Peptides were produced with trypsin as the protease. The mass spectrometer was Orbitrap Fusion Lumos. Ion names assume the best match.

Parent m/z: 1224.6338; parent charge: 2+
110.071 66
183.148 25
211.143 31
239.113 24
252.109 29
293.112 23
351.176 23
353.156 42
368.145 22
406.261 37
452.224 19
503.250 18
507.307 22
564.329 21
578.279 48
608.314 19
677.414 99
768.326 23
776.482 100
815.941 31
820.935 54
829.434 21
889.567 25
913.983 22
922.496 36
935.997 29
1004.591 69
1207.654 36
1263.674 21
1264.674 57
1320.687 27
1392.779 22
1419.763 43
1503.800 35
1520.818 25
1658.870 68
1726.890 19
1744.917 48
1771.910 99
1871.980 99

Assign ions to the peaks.
368.145: y3 | 578.279: y5 | 406.261: b1 | 507.307: b2 | 564.329: b3 | 677.414: b4 | 776.482: b5 | 889.567: b6 | 1004.591: b7 | 1263.674: b10 | 1320.687: b11 | 1419.763: b12 | 1520.818: b13 | 829.434: b14^2+ | 1771.910: b15 | 935.997: b16^2+ | 183.148: internal-PI-CO | 211.143: internal-PI | 239.113: internal-TH | 252.109: internal-HN | 293.112: internal-YE | 351.176: internal-HNV | 353.156: internal-THN | 452.224: internal-VTHN | 503.250: internal-PIYE | 110.071: Imm-H

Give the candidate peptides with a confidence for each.
(+304.21)-TTGIVLDSGDGVTHNVPIYEG (secure)

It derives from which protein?
Actin, alpha skeletal muscle (Acta1, P68134), residues 150 to 170; the same sequence is also encoded elsewhere (other genes: 4).

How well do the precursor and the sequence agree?
Since the calculated m/z is 1224.6325, the error works out to +1.1 ppm.

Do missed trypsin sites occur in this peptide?
No missed cleavages.

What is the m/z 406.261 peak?
The identity of the m/z 406.261 peak is b1: the first residue (T), charge 1+.